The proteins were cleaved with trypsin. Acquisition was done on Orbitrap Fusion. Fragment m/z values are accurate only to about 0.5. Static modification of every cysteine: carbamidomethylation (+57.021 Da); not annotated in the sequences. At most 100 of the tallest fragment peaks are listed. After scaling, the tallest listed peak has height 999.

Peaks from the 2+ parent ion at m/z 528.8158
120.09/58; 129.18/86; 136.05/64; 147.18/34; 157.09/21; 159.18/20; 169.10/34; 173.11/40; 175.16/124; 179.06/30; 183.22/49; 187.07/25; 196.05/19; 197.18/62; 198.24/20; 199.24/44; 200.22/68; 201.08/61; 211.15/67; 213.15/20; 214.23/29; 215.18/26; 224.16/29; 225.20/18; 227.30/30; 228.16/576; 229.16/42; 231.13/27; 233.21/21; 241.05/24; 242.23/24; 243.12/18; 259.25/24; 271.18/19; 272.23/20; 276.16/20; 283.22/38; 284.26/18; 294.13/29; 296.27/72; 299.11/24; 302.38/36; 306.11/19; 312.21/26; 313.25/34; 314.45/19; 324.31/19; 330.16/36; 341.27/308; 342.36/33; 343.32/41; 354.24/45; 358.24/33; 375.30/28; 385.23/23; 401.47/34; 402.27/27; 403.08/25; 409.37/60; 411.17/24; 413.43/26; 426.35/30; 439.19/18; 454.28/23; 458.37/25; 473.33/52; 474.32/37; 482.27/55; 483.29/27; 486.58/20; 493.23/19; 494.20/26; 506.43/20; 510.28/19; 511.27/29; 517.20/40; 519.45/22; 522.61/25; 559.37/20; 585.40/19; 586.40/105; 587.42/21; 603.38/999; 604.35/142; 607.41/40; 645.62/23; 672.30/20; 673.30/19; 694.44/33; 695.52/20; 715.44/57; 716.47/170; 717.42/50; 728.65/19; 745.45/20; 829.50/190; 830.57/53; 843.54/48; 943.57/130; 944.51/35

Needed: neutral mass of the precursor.
In daltons, 1055.617, from (m/z − 1.00728) × 2.

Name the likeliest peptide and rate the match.
INLIPMTVR
Est. probability: 99%

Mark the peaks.
175.16	y1
375.30	y3
603.38	y5
716.47	y6
829.50	y7
943.57	y8
228.16	b2
341.27	b3
454.28	b4
358.24	y3-NH3
586.40	y5-NH3
211.15	b2-NH3
200.22	a2
313.25	a3
587.42	y5-NH3 isotope
604.35	y5 isotope
717.42	y6 isotope
830.57	y7 isotope
944.51	y8 isotope